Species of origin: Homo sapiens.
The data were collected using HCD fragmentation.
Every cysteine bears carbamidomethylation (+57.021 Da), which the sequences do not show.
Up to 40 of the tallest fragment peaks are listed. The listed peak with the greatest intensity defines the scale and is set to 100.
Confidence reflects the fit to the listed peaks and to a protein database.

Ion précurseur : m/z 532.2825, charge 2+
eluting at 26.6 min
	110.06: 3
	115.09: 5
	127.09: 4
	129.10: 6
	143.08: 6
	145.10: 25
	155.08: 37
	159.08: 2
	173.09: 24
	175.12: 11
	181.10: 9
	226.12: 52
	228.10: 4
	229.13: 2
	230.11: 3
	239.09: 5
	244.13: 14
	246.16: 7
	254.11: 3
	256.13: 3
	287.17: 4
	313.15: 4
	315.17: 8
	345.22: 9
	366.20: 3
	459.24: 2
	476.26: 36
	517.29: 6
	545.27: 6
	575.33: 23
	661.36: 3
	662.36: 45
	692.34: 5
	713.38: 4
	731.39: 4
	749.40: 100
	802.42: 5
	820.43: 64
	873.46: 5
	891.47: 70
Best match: ATAASSVMVAR (confidence 99%)
Mods: none
Formula: C43H78N14O15S
Theoretical neutral mass: 1062.5492 Da
Bonds covered: 9 of 10
From protein: tRNA-dihydrouridine(20) synthase [NAD(P)+]-like (DUS2, Q9NX74)
Residues: 233-243
Protein's organism: Homo sapiens
Precursor neutral mass: 1062.550 Da
Order not shown by the fragments: A1-T2
Fragment matches:
115.09	internal AA-CO
143.08	internal AA
145.10	a2
155.08	b2-H2O
159.08	internal AS
173.09	b2
175.12	y1
226.12	b3-H2O
229.13	y2-NH3
230.11	internal AAS
244.13	b3
246.16	y2
287.17	a4
315.17	b4
345.22	y3
366.20	y7-H2O 2+
459.24	y4-NH3
476.26	y4
575.33	y5
662.36	y6
731.39	y7-H2O
749.40	y7
802.42	y8-H2O
820.43	y8
873.46	y9-H2O
891.47	y9